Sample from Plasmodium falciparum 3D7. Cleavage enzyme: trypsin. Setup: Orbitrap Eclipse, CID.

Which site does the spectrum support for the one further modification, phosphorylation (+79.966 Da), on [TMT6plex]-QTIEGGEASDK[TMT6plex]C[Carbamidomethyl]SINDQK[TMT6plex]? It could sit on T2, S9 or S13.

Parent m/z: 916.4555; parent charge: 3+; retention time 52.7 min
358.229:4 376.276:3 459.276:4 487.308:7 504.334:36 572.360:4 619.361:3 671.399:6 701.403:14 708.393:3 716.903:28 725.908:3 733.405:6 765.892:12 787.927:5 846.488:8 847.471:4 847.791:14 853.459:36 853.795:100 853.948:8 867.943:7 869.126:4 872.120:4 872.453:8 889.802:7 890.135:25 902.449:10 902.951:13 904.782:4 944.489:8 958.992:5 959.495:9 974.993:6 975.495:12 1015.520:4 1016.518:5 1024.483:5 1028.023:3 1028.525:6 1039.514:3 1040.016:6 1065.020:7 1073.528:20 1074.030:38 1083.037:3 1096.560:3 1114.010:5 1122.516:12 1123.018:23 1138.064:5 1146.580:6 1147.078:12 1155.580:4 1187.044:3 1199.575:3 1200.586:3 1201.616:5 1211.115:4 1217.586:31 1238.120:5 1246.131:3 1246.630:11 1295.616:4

Ion(s) y8^2+ at 765.892, b12^2+ at 867.943 and b10 at 1217.586: match for S13, no match for S9. S13 accounts for b4 at 701.403, y8^2+ at 765.892 and b10 at 1217.586, which T2 cannot do. Localized to S13: [TMT6plex]-QTIEGGEASDK[TMT6plex]C[Carbamidomethyl]S[Phospho]INDQK[TMT6plex].

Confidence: 0.99
Marked peaks: y1 = 376.28 | y2 = 504.33 | y3 = 619.36 | y4 = 733.41 | y5 = 846.49 | y8^2+ = 765.89 | b1 = 358.23 | b2 = 459.28 | b3 = 572.36 | b4 = 701.40 | b7 = 944.49 | b8 = 1015.52 | b10 = 1217.59 | b11^2+ = 787.93 | b12^2+ = 867.94 | b16^2+ = 1122.52 | y2-NH3 = 487.31 | y8-H3PO4^2+ = 716.90 | y11-H3PO4^2+ = 853.46 | y14-H3PO4^2+ = 974.99 | y15-H3PO4^2+ = 1039.51 | y17-H3PO4^2+ = 1146.58 | b10-H2O = 1199.58 | b14-H3PO4^2+ = 958.99 | b16-H3PO4^2+ = 1073.53 | b16-NH3^2+ = 1114.01 | b14-H3PO4^2+ iso1 = 959.50 | y14-H3PO4^2+ iso1 = 975.50 | y15-H3PO4^2+ iso1 = 1040.02 | b16-H3PO4^2+ iso1 = 1074.03 | b16^2+ iso1 = 1123.02 | y17-H3PO4^2+ iso1 = 1147.08 | b10-H2O iso1 = 1200.59